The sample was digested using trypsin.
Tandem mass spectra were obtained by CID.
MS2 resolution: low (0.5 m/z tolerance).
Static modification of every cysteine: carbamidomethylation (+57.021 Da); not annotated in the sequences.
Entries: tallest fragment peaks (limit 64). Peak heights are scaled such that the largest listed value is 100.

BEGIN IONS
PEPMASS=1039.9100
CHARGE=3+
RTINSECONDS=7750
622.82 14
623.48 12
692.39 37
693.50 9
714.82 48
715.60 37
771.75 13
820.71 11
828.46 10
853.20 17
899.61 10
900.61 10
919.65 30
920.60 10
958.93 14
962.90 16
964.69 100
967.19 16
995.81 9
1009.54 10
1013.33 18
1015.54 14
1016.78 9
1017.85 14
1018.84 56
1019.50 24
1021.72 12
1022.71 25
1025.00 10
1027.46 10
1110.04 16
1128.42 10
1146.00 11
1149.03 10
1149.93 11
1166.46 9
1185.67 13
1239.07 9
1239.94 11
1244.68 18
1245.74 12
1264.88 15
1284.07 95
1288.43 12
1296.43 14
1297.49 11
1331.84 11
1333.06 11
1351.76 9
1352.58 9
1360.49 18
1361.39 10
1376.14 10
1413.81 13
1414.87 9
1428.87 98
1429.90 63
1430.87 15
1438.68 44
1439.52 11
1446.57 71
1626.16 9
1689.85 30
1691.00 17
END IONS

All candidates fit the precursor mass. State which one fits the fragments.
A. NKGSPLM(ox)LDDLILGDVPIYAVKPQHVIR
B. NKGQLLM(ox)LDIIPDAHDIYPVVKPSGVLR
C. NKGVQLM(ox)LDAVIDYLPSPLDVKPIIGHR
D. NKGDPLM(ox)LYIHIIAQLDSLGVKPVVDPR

C = NKGVQLM(ox)LDAVIDYLPSPLDVKPIIGHR. Counting the matched b and y ions gives 2 for A, 3 for B, 23 for C and 3 for D.

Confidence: high, 99%
Assigned peaks:
ion	m/z
y11^2	622.82
y6	692.39
y6 13C	693.50
y13^2	714.82
y14^2 or y21-18^3	771.75
y15^2	853.20
b8	900.61
y8	919.65
y8 13C	920.60
y17^2	967.19
b9	1015.54
b21^2	1149.93
y21^2	1166.46
b11	1185.67
y22^2	1239.94
y11	1244.68
y11 13C	1245.74
y23^2	1296.43
y12	1331.84
y24^2	1360.49
b13	1413.81
b13 13C	1414.87
y13	1428.87
y13 13C	1429.90
y26^2	1438.68
b15	1689.85
b15 13C	1691.00